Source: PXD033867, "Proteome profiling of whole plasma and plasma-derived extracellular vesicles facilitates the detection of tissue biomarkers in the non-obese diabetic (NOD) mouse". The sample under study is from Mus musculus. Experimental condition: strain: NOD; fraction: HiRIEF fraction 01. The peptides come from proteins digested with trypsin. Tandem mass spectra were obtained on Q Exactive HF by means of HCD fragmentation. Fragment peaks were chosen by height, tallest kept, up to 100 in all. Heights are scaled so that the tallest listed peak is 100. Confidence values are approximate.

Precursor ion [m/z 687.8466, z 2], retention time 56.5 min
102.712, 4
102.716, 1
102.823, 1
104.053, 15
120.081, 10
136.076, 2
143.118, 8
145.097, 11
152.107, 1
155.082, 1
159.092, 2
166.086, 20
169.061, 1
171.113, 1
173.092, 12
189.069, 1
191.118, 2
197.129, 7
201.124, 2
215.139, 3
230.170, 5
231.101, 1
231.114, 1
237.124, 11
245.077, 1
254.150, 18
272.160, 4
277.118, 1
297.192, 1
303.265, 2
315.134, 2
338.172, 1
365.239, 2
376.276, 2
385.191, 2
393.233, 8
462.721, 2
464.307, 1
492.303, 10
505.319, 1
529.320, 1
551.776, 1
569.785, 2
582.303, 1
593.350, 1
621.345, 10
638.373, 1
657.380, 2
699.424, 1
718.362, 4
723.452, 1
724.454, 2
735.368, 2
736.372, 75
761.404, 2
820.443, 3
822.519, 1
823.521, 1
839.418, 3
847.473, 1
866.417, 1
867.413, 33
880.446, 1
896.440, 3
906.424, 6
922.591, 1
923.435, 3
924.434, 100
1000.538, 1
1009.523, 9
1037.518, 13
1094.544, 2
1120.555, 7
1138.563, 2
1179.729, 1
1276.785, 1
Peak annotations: 166.086 (y1), 237.124 (y2), 338.172 (y3), 393.233 (b1), 492.303 (b2), 621.345 (b3), 736.372 (b4), 867.413 (b5), 924.434 (b6), 1037.518 (b7), 1138.563 (b8), 718.362 (b4-H2O), 906.424 (b6-H2O), 1120.555 (b8-H2O), 365.239 (a1), 464.307 (a2), 593.350 (a3), 839.418 (a5), 896.440 (a6), 1009.523 (a7), 143.118 (int GL-CO), 145.097 (int TA-CO), 155.082 (int TA-H2O), 171.113 (int GL), 173.092 (int TA), 189.069 (int MG), 197.129 (int LT-H2O), 215.139 (int LT), 245.077 (int ED), 254.150 (int GLT-H2O), 272.160 (int GLT), 104.053 (immonium M), 120.081 (immonium F), 136.076 (immonium Y), 230.170 (whole tag)
Proposed sequence: (+229.16)-YVEDMGLTAF (0.99)
Monoisotopic mass: 1373.6740 Da
Explained intensity: 87%
Bond coverage: 9 of 9
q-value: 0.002
Neutral mass: 1373.679 Da
Cleavage: one end was not made by the enzyme
Stretches of unproven order: none